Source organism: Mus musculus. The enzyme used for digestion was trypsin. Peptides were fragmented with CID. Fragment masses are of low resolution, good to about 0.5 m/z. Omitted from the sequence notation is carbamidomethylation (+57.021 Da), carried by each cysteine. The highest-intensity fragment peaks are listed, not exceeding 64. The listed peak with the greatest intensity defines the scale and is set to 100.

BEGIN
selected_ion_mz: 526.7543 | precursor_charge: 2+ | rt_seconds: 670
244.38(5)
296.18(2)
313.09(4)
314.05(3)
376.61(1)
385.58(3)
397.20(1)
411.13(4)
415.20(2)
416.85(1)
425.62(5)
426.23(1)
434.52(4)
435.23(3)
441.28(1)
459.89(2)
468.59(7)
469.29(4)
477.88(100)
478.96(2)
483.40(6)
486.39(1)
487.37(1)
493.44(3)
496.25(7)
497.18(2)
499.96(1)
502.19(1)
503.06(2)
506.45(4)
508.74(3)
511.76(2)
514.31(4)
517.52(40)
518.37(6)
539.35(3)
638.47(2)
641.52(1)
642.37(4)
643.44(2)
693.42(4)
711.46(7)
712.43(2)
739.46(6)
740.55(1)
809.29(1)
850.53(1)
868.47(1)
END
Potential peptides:
- SPETVKS[+79.9663]PK: very high, 99%
Modifications: phosphorylation on S7; Elemental formula: C42H74N11O18P; Theoretical neutral mass: 1051.4951 Da; Share of listed intensity explained: 70%; Bonds covered: 5 of 8; Species: Mus musculus; Order not fixed by the main ion series: P2-E3, S7-K9
Identified fragments: 411.13 (y3), 477.88 (prec-98^2), 483.40 (y8^2), 496.25 (b5-18), 497.18 (b5-18 iso1), 514.31 (b5), 517.52 (prec-18^2), 539.35 (y4), 638.47 (y5), 641.52 (y6-98), 642.37 (b6), 643.44 (b6 iso1), 711.46 (b7-98), 712.43 (b7-98 iso1), 739.46 (y6), 740.55 (y6 iso1)